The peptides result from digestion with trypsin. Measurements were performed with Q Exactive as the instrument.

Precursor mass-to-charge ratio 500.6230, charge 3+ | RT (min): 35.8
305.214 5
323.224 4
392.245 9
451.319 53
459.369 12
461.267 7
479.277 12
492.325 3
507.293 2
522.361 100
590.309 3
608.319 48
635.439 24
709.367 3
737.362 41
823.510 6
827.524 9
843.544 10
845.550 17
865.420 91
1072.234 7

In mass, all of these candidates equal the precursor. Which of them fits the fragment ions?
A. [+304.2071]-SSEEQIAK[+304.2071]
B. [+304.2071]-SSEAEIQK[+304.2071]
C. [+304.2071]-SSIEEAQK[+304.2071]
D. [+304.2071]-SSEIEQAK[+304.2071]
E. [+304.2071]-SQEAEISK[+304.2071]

Option A: [+304.2071]-SSEEQIAK[+304.2071]. Ion matches (b and y): 8 for A, 4 for B, 3 for C, 5 for D and 2 for E.

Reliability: high, 99%
Assignments: y1 at 451.319 | y2 at 522.361 | y3 at 635.439 | b1 at 392.245 | b2 at 479.277 | b3 at 608.319 | b4 at 737.362 | b5 at 865.420 | b2-H2O at 461.267 | b3-H2O at 590.309 | a4 at 709.367 | cleaved tag at 305.214